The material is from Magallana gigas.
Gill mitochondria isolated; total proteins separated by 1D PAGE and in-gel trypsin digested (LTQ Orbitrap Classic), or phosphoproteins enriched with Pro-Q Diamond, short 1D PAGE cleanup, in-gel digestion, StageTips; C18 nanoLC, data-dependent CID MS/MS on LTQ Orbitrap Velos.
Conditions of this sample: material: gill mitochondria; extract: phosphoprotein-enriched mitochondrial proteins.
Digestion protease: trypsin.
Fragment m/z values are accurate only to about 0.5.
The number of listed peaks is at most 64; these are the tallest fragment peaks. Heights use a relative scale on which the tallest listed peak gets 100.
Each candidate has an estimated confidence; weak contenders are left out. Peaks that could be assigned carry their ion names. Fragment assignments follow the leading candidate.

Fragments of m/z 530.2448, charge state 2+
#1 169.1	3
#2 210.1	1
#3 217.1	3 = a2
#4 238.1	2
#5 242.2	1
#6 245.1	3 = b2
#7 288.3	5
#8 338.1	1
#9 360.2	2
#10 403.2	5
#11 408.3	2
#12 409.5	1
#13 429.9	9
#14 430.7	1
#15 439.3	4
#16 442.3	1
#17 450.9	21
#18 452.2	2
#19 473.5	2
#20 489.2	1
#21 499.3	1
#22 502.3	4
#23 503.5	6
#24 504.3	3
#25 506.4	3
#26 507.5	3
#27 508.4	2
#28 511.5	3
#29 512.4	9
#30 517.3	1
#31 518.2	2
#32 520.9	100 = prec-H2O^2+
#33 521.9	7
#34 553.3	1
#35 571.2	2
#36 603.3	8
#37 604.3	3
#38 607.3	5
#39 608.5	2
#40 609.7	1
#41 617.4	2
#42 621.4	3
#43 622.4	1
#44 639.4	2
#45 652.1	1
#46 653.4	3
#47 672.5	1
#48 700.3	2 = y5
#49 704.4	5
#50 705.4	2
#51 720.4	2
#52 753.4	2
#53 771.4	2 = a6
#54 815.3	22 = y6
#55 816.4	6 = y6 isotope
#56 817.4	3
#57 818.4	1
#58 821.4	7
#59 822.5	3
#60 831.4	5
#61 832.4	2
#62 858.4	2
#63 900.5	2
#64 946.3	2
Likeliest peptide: LMDEYFNK
Match confidence: almost certain, 98%
Chemical formula: C48H70N10O15S
Precursor mass error: +0.7 ppm
Order not fixed by the main ion series: L1-M2, E4-K8